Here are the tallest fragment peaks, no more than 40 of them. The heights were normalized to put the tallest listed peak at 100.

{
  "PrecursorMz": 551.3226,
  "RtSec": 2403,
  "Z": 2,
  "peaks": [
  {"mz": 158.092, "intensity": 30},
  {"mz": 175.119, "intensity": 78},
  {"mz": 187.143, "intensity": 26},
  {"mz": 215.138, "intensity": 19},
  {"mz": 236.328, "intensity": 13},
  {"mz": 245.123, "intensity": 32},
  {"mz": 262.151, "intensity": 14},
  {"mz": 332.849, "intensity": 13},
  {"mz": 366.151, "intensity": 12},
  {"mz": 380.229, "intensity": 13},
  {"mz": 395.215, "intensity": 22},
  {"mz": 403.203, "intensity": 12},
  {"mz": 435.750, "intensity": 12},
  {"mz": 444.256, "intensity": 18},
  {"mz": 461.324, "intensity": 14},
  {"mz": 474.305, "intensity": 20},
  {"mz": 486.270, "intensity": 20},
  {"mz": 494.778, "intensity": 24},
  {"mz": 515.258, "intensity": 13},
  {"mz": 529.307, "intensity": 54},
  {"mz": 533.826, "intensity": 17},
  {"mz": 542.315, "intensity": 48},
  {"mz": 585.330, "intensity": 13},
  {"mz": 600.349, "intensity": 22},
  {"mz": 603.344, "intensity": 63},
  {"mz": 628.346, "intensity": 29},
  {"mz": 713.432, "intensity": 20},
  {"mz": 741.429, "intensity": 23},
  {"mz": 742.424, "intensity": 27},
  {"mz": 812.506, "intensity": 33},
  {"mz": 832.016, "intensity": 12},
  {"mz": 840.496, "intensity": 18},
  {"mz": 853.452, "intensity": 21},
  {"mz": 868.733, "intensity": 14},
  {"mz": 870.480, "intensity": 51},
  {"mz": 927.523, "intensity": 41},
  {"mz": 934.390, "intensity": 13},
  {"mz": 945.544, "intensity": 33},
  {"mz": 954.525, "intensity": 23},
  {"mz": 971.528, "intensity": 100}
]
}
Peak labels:
mz,ion
971.53,y_8-NH3
175.12,y_1
603.34,y_5
870.48,y_7-NH3
542.32,precursor-H2O(2+)
927.52,b_8
245.12,y_2-NH3
158.09,y_1-NH3
628.35,b_5
742.42,y_6-NH3
187.14,a_2
494.78,y_8(2+)
741.43,b_6
600.35,a_5
474.31,y_4
486.27,y_8-NH3(2+)
713.43,a_6
215.14,b_2
840.50,b_7
444.26,y_7(2+)
262.15,y_2
585.33,y_5-H2O
515.26,internal TQRE
380.23,y_6(2+)
435.75,y_7-NH3(2+)
Best candidate: ITQRELVSR
Chance of being right: 0.99
Modifications: none
Formula: C46H84N16O15
Calculated monoisotopic mass: 1100.6302 Da
Intensity explained: 72%

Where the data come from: Species of origin: Homo sapiens. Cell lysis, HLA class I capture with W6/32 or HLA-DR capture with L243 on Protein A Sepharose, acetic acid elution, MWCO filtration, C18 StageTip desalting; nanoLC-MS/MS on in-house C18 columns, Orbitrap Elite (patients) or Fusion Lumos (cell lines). Sample conditions: material: peripheral blood mononuclear cells; clinical group: acute myeloid leukemia; extract: HLA-bound peptides (immunoprecipitation). The peptides were analyzed without enzymatic digestion. The fragments were produced by HCD.